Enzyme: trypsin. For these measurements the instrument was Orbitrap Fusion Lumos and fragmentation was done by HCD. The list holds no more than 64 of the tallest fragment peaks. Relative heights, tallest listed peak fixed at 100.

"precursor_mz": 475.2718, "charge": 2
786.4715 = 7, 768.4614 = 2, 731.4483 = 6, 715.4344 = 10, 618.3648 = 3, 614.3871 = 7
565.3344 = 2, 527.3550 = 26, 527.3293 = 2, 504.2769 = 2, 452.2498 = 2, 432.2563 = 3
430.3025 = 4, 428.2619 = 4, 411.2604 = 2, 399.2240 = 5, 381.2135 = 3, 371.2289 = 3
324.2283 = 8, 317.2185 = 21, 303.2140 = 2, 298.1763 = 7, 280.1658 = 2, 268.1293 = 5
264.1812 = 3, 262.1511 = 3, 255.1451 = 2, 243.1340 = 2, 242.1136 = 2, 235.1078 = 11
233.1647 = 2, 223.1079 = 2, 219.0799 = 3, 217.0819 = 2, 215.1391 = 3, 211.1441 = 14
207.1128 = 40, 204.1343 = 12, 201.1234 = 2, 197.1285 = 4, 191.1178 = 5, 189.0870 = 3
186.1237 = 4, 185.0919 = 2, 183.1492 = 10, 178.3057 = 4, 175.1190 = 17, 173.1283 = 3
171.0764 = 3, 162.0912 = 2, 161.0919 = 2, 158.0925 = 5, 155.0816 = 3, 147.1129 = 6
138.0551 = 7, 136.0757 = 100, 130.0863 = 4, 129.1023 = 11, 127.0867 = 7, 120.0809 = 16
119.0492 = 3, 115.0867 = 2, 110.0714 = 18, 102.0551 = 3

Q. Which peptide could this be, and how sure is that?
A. YATSPLLGK
P(correct): 99%

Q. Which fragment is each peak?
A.
  147.1129 y1
  204.1343 y2
  317.2185 y3
  430.3025 y4
  527.3550 y5
  264.1812 y5^2
  614.3871 y6
  715.4344 y7
  786.4715 y8
  235.1078 b2
  129.1023 y1-H2O
  130.0863 y1-NH3
  186.1237 y2-H2O
  768.4614 y8-H2O
  207.1128 a2
  161.0919 internal TS-CO
  171.0764 internal TS-H2O
  183.1492 internal PL-CO
  185.0919 internal SP
  189.0870 internal TS
  211.1441 internal PL
  280.1658 internal SPL-H2O
  298.1763 internal SPL
  324.2283 internal PLL
  399.2240 internal TSPL
  411.2604 internal SPLL
  136.0757 imm Y

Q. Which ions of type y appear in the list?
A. y1, y2, y3, y4, y5, y6, y7 and y8.

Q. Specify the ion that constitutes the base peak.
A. m/z 136.0757 is identified as imm Y, representing the immonium ion of tyrosine.